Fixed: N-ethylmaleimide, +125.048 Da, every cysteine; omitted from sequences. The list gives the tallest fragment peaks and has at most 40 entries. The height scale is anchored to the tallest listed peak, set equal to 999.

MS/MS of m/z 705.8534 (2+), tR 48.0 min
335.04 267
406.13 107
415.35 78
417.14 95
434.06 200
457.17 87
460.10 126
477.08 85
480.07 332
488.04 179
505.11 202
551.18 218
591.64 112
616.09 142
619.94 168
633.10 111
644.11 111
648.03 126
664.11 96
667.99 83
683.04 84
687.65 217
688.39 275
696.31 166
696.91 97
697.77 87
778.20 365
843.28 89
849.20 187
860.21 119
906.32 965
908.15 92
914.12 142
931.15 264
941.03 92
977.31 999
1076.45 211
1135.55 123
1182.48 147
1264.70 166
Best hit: GNYVAGANIAGFEK
ID confidence: high, 99%
Mods: none
Monoisotopic mass: 1409.6939 Da
Mass error: -1.2 ppm
Intensity explained: 65%
Bonds covered: 9 of 13
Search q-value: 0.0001
Observed mass: 1409.692 Da
Order not shown by the fragments: G1-Y3, G11-F12, E13-K14
Peak labels: 480.07 = y4; 551.18 = y5; 664.11 = y6; 778.20 = y7; 849.20 = y8; 906.32 = y9; 977.31 = y10; 1076.45 = y11; 335.04 = b3; 434.06 = b4; 505.11 = b5; 633.10 = b7; 860.21 = b9; 1135.55 = b12; 488.04 = b5-NH3; 616.09 = b7-NH3; 843.28 = b9-NH3; 477.08 = a5; 406.13 = a4 or y3-NH3; 696.91 = p-H2O++

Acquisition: Digest: trypsin. Fragmentation by CID; spectra measured on Orbitrap Fusion Lumos. Low-resolution MS/MS; allow 0.5 m/z on fragment masses.